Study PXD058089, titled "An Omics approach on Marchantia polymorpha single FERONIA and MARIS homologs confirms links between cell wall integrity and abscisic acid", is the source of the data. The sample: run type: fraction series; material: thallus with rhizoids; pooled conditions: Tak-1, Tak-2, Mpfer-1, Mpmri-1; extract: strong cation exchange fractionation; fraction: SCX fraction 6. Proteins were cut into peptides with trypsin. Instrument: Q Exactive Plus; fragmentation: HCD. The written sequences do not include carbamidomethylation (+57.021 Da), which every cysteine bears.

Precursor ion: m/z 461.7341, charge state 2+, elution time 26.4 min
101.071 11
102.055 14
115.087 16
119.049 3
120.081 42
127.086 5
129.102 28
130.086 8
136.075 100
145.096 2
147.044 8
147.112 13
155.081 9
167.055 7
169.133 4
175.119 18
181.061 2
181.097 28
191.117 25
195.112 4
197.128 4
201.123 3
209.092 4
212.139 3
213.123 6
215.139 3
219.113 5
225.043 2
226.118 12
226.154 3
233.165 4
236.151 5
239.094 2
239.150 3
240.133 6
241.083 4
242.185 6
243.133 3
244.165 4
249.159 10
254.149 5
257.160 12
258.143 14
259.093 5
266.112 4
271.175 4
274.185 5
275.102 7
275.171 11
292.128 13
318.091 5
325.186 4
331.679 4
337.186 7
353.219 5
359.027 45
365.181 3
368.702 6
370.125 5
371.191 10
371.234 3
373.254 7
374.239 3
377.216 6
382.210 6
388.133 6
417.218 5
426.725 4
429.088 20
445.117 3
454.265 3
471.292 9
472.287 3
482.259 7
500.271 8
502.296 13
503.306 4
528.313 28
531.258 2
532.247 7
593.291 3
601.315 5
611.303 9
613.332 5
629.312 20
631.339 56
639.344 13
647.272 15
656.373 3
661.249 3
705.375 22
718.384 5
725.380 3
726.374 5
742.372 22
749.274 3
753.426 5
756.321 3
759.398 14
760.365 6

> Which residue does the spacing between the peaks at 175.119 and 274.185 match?
The step is 99.066; valine (V) has residue mass 99.068 and matches it.

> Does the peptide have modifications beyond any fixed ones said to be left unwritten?
No.

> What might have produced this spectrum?
#1 YQEEVVR [0.99]

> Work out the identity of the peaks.
101.07 imm(Q); 102.06 imm(E); 136.08 imm(Y); 175.12 y1; 257.16 y2-NH3; 274.19 y2; 275.10 b2-NH3; 292.13 b2; 373.25 y3; 502.30 y4; 613.33 y5-H2O; 631.34 y5; 742.37 y6-NH3; 759.40 y6

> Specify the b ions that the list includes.
b2.

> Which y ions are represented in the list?
y1, y2, y3, y4, y5 and y6.

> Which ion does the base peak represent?
That peak, m/z 136.075, is imm(Y): the immonium ion of tyrosine.